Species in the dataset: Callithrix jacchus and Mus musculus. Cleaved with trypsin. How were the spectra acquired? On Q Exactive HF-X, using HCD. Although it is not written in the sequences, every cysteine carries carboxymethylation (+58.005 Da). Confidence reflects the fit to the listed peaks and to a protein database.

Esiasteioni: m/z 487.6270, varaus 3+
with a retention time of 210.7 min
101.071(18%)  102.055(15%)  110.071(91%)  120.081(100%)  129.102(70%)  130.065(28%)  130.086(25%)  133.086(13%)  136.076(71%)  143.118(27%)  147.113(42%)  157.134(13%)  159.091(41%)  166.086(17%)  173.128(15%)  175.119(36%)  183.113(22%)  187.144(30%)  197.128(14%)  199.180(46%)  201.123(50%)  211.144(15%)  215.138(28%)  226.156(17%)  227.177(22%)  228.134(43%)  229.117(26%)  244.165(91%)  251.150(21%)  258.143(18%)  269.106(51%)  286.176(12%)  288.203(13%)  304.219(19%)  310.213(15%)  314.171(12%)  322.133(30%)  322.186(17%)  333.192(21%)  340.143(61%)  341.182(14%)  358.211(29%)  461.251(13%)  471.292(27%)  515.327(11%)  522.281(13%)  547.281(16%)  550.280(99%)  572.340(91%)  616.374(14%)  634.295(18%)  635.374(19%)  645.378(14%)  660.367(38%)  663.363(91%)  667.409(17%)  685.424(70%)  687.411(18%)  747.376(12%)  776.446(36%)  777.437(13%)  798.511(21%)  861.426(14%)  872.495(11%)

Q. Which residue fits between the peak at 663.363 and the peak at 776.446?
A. For a gap of 113.083, the match is leucine or isoleucine (L/I), with residue mass 113.084.

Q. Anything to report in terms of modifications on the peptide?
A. No modifications to list.

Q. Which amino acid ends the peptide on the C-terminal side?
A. Lysine (K).

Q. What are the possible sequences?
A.
#1 HMAPILLLTLNPK	0.99

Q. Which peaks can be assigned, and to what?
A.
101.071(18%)[?]  102.055(15%)[?]  110.071(91%)[H immonium]  120.081(100%)[?]  129.102(70%)[y1-H2O]  130.065(28%)[?]  130.086(25%)[y1-NH3]  133.086(13%)[?]  136.076(71%)[?]  143.118(27%)[?]  147.113(42%)[y1]  157.134(13%)[?]  159.091(41%)[?]  166.086(17%)[?]  173.128(15%)[?]  175.119(36%)[?]  183.113(22%)[?]  187.144(30%)[LT-CO internal]  197.128(14%)[LT-H2O internal]  199.180(46%)[IL-CO internal]  201.123(50%)[?]  211.144(15%)[PI internal]  215.138(28%)[LT internal]  226.156(17%)[y2-H2O]  227.177(22%)[IL internal]  228.134(43%)[LN internal]  229.117(26%)[?]  244.165(91%)[y2]  251.150(21%)[?]  258.143(18%)[?]  269.106(51%)[b2]  286.176(12%)[?]  288.203(13%)[?]  304.219(19%)[?]  310.213(15%)[?]  314.171(12%)[?]  322.133(30%)[b3-H2O]  322.186(17%)[?]  333.192(21%)[?]  340.143(61%)[b3]  341.182(14%)[y3-NH3]  358.211(29%)[y3]  461.251(13%)[?]  471.292(27%)[y4]  515.327(11%)[?]  522.281(13%)[a5]  547.281(16%)[?]  550.280(99%)[b5]  572.340(91%)[y5]  616.374(14%)[?]  634.295(18%)[?]  635.374(19%)[?]  645.378(14%)[?]  660.367(38%)[?]  663.363(91%)[b6]  667.409(17%)[y6-H2O]  685.424(70%)[y6]  687.411(18%)[?]  747.376(12%)[?]  776.446(36%)[b7]  777.437(13%)[?]  798.511(21%)[y7]  861.426(14%)[?]  872.495(11%)[?]

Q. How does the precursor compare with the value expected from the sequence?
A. Since the calculated m/z is 487.6268, the error works out to +0.5 ppm.

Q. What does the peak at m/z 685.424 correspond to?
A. Ion y6 is the peak at m/z 685.424: the last 6 residues (LTLNPK), charge 1+.